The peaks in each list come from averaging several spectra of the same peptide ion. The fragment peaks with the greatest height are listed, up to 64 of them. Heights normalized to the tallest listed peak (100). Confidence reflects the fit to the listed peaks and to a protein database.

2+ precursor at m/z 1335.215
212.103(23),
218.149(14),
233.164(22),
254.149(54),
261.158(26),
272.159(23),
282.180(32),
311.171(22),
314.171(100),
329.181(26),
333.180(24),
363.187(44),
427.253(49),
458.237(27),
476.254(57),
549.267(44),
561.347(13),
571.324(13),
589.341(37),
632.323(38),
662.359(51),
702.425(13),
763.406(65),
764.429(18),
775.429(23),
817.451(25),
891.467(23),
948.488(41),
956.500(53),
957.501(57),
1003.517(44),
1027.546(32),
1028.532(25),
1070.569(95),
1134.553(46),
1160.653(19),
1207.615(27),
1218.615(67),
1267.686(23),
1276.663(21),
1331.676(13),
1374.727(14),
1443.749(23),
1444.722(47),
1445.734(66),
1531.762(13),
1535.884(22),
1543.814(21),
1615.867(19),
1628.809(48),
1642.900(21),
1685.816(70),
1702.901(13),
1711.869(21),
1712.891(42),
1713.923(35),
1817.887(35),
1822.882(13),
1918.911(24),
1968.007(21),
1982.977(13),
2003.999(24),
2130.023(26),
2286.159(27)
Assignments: 957.501 is y8; 1028.532 is y9; 1535.884 is y14; 891.467 is y16^2+; 1968.007 is y18; 476.254 is b5; 589.341 is b6; 702.425 is b7; 817.451 is b8; 1003.517 is b10; 1134.553 is b11; 1443.749 is b14; 1712.891 is b17; 458.237 is b5-H2O; 571.324 is b6-H2O; 561.347 is a6; 282.180 is int. PLA
Proposed peptide: HGPLALIDADMPVIVVAPNN(deam)ELLEK, 0.65; HGPLALIDADMPVIVVAPN(deam)NELLEK, 0.25
Positional isomers that this scan does not fully resolve.

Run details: Sample from Escherichia coli. Dissociation method: HCD.